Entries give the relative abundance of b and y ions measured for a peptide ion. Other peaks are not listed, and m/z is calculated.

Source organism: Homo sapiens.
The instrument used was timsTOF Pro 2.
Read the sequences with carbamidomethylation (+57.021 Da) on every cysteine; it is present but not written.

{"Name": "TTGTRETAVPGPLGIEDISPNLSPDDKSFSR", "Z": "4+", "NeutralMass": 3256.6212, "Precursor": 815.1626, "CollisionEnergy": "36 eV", "mass_to_charge": [1362.665,1338.701,1281.680,1171.087,1151.569,1122.561,1094.050,1071.543,1045.524,1038.485,1014.521,988.982,960.471,951.453,917.469,904.973,903.929,854.400,848.431,839.408,818.400,790.918,781.894,747.363,739.373,726.396,725.352,681.836,669.854,646.315,641.344,584.801,536.275,519.746,507.764,496.251,476.230,459.238,409.704,409.219,374.185], "abundance": [5,7,10,14,5,20,22,12,11,12,14,18,17,19,100,18,28,16,3,15,15,13,11,14,17,16,21,22,16,7,17,11,11,15,11,11,14,18,12,16,23], "assignment": ["y12","b14","b13","y22^2","y10","y21^2","y20^2","b11","y19^2","y9","b10","y18^2","y17^2","y8","b9","b18^2","y16^2","y7","b17^2","y15^2","b8","b16^2","y14^2","b7","y6","b15^2","y13^2","y12^2","b14^2","b6","b13^2","b12^2","b11^2","y9^2","b10^2","y4","y8^2","b9^2","b8^2","y3","b7^2"]}

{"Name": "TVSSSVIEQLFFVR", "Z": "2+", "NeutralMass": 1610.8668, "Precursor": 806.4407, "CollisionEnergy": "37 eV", "mass_to_charge": [1411.758,1324.726,1237.694,1191.626,1150.662,1051.594,1044.557,938.509,931.473,809.467,803.415,681.408,674.372,568.324,561.288,462.219,421.256,375.187,288.155,274.187], "abundance": [35,41,7,43,30,100,50,94,19,21,17,35,65,89,41,49,71,32,59,39], "assignment": ["y12","y11","y10","b11","y9","y8","b10","y7","b9","y6","b8","y5","b7","y4","b6","b5","y3","b4","b3","y2"]}

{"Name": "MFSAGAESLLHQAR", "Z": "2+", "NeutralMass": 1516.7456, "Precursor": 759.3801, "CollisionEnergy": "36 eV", "mass_to_charge": [1152.612,1081.575,1007.487,953.516,824.474,565.244,437.185,374.215,366.148], "abundance": [49,70,13,95,47,34,72,100,91], "assignment": ["y11","y10","b10","y8","y7","b6","b4","y3","b3"]}

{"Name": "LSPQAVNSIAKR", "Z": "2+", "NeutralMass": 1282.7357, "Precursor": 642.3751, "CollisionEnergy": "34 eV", "mass_to_charge": [1170.659,1083.627,986.574,981.536,910.499,858.516,787.478,688.410,596.340,574.367,497.272,487.335,374.251], "abundance": [31,57,55,20,39,100,98,33,40,46,21,31,63], "assignment": ["y11","y10","y9","b10","b9","y8","y7","y6","b6","y5","b5","y4","y3"]}

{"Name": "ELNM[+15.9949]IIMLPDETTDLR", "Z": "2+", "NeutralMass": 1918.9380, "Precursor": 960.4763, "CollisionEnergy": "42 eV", "mass_to_charge": [1303.656,1190.572,974.505,946.448,861.421,734.368,730.380,617.296,504.278,504.212,288.203], "abundance": [9,9,19,100,30,33,89,11,41,40,46], "assignment": ["y11","y10","b8","y8","b7","y6","b6","b5","y4","b4","y2"]}

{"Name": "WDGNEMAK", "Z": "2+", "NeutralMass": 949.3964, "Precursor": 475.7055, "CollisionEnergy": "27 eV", "mass_to_charge": [804.298,764.324,733.261,649.297,602.221,592.276,478.233,349.190,302.114,218.150], "abundance": [24,100,32,43,19,16,38,24,11,27], "assignment": ["b7","y7","b6","y6","b5","y5","y4","y3","b2","y2"]}

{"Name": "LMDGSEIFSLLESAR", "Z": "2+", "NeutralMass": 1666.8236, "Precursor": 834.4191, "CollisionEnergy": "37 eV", "mass_to_charge": [1423.706,1335.650,1308.679,1251.658,1206.608,1164.626,1093.523,1035.583,980.439,922.499,893.407,775.431,746.339,688.399,633.255,575.315,504.212,462.231,417.180,360.159,333.188], "abundance": [34,25,22,23,23,21,25,62,38,60,32,70,68,23,100,52,26,99,38,18,53], "assignment": ["y13","b12","y12","y11","b11","y10","b10","y9","b9","y8","b8","y7","b7","y6","b6","y5","b5","y4","b4","b3","y3"]}

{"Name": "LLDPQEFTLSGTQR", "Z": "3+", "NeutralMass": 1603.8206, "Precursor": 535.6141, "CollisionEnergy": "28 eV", "mass_to_charge": [1263.633,1057.556,1038.521,944.472,909.479,843.425,762.410,746.376,696.356,689.833,661.363,632.320,567.314,548.279,461.247,455.243,439.255,404.225,342.202,227.175], "abundance": [5,2,11,19,9,11,21,10,21,15,45,9,16,100,27,12,6,19,9,13], "assignment": ["y11","b9","y9","b8","y8","b7","y7","y13^2","b6","y12^2","y6","y11^2","b5","y5","y4","y8^2","b4","y3","b3","b2"]}

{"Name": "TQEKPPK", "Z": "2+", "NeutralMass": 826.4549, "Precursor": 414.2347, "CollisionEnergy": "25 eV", "mass_to_charge": [726.414,681.357,598.356,584.304,469.313,341.218], "abundance": [100,31,43,72,88,97], "assignment": ["y6","b6","y5","b5","y4","y3"]}

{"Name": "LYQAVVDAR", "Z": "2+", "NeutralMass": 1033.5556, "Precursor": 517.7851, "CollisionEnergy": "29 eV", "mass_to_charge": [921.479,758.416,630.357,575.319,559.320,476.250,460.251,405.213,361.183,277.155,246.156], "abundance": [26,100,85,13,14,14,67,7,20,22,31], "assignment": ["y8","y7","y6","b5","y5","b4","y4","b3","y3","b2","y2"]}

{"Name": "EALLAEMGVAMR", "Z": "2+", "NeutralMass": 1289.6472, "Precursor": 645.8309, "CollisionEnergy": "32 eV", "mass_to_charge": [1161.612,1090.575,977.491,914.465,864.407,815.397,793.370,758.375,664.327,627.335,533.286,498.292,476.265,427.255,377.197,314.171,201.087], "abundance": [17,26,27,14,100,17,65,19,43,24,23,13,16,36,26,37,16], "assignment": ["y11","y10","y9","b9","y8","b8","y7","b7","y6","b6","y5","b5","y4","b4","y3","b3","b2"]}

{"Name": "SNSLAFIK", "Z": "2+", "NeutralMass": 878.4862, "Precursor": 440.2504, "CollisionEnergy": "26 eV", "mass_to_charge": [792.461,733.388,678.419,620.304,591.386,478.302,473.235,407.265,289.114,260.197,202.082], "abundance": [12,3,100,16,27,40,5,21,11,22,18], "assignment": ["y7","b7","y6","b6","y5","y4","b5","y3","b3","y2","b2"]}

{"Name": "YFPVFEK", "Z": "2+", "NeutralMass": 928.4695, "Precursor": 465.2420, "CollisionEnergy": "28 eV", "mass_to_charge": [766.413,654.329,619.345,522.292,423.224,408.192,311.139,276.155], "abundance": [24,10,100,16,40,6,11,11], "assignment": ["y6","b5","y5","y4","y3","b3","b2","y2"]}